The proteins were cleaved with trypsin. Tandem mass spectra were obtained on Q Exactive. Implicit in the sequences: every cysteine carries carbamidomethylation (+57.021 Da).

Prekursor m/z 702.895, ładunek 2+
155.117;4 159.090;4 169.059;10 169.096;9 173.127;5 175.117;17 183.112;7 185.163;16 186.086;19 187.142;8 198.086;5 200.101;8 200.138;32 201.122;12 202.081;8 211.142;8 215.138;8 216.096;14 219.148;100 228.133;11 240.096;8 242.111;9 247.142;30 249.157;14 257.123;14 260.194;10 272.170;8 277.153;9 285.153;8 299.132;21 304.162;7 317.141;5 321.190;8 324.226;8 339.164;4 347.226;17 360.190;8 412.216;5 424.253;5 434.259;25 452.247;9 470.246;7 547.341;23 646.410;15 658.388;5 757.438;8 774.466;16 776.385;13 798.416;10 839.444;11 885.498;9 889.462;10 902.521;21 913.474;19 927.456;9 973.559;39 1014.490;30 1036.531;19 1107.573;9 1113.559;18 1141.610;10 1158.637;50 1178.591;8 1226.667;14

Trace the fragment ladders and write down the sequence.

With m/z 702.895 and charge 2+, the precursor has a neutral mass of 1403.775 Da.

y ladder, read from the C-terminal end, beginning with water plus a proton (19.018):
y2 260.194: +241.176 = possibly K + L/I (order not shown)
y3 347.226: +87.032 = S
y4 434.259: +87.033 = S
y5 547.341: +113.082 = L/I
y6 646.410: +99.069 = V
y7 774.466: +128.056 = Q
y8 902.521: +128.055 = Q
y9 973.559: +71.038 = A
y11 1158.637: +185.078 = possibly A + N, or G + Q (order not shown)
From the final y ion to the whole peptide (MH+): 246.15 = possibly F + V (order not shown)

b series, N-terminal residue first, counted from a proton (1.007):
b2 247.142: +246.135 = possibly F + V (order not shown)
b3 304.162: +57.020 = G

From b 304.162, y 973.559 and the neutral mass: 128.07 = Q

Partial sequence: [246.135 Da]GQAQQVLSS[241.176 Da]. Read L as L or I.

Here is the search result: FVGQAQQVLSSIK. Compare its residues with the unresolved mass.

FV accounts for the 246.135 gap (calc. 246.137).
IK accounts for the 241.176 gap (calc. 241.179).
The peptide's calculated mass is 1403.777 Da.

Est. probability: 99%
Fragment matches: 219.148 a2, 1158.637 y11, 973.559 y9, 200.138 int. QV-CO, 247.142 b2, 434.259 y4, 547.341 y5, 902.521 y8, 186.086 int. GQ, 347.226 y3, 774.466 y7, 646.410 y6, 257.123 int. QQ, 201.122 int. LS, 228.133 int. QV, 260.194 y2, 1141.610 y11-NH3, 885.498 y8-NH3, 757.438 y7-NH3, 200.101 int. QA, 285.153 int. VGQ, 183.112 int. LS-H2O, 304.162 b3, 173.127 int. LS-CO